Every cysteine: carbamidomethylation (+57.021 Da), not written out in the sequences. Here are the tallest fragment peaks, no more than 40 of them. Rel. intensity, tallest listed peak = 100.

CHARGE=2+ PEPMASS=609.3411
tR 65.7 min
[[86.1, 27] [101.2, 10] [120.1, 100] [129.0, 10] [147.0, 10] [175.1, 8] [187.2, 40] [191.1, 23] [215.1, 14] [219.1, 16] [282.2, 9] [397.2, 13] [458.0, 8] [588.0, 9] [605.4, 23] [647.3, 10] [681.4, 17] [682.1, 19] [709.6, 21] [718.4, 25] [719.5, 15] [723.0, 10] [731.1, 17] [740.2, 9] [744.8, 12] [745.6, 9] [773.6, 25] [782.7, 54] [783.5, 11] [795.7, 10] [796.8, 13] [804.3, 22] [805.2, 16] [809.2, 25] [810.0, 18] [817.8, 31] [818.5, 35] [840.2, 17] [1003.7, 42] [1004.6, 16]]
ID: TLGEVLSTELR
Assignment confidence: very high, 99%
Theoretical neutral mass: 1216.6663 Da
Precursor error: +1.1 ppm
Backbone bonds with an ion: 5 of 10
Source protein: Iron donor protein CyaY protein (TGME49_262810, S8F4Q9)
Residues: 272-282
Protein's organism: Toxoplasma gondii
Measured neutral mass: 1216.668 Da
Residues the ladder does not order: T1-L2, G3-E4, S7-L10
Explained peaks:
y9: 1003.7
a2: 187.2
y7: 817.8
immonium L/I: 86.1
a8: 773.6
y6: 718.4
y5: 605.4
y9 isotope: 1004.6
y6 isotope: 719.5
b2: 215.1
y1: 175.1

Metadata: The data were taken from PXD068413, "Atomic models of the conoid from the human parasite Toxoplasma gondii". Material from Toxoplasma gondii was analysed. Protease for the digest: trypsin. Instrument of acquisition: Orbitrap Eclipse. MS2 resolution: low (0.5 m/z tolerance).